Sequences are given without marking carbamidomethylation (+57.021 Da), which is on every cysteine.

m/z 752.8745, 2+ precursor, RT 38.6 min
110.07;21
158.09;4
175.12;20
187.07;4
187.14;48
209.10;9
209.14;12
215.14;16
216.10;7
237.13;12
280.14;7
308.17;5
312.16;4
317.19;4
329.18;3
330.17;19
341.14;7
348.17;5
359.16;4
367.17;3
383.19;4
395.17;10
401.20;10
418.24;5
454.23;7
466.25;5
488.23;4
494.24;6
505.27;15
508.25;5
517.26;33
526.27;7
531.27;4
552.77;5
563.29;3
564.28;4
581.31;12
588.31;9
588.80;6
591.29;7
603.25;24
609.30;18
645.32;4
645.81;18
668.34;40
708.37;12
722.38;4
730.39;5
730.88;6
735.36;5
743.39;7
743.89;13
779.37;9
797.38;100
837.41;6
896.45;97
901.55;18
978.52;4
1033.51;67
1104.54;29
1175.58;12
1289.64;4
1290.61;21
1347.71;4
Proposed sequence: TIN(deam)AAHVEYSTAAR 99%
Share of listed intensity explained: 81%; From protein: Elongation factor Tu, mitochondrial (TUFM, P49411); Observed mass: 1503.734 Da
Explained peaks: 110.07 = H immonium, 158.09 = y1-NH3, 175.12 = y1, 187.07 = internal-N(deam)A, 187.14 = a2, 209.10 = internal-AH, 209.14 = internal-HV-CO, 215.14 = b2, 237.13 = internal-HV, 280.14 = internal-AAH, 308.17 = internal-AHV, 312.16 = b3-H2O, 317.19 = y3, 330.17 = b3, 383.19 = b4-H2O, 395.17 = internal-N(deam)AAH, 401.20 = b4, 418.24 = y4, 454.23 = b5-H2O, 505.27 = y5, 508.25 = y9-H2O++, 517.26 = y9++, 552.77 = y10++, 581.31 = a6, 591.29 = b6-H2O, 609.30 = b6, 645.81 = y12++, 668.34 = y6, 708.37 = b7, 779.37 = y7-H2O, 797.38 = y7, 837.41 = b8, 896.45 = y8, 1033.51 = y9, 1104.54 = y10, 1175.58 = y11, 1290.61 = y12

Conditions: Material from Homo sapiens was analysed. Peptides were fragmented with HCD.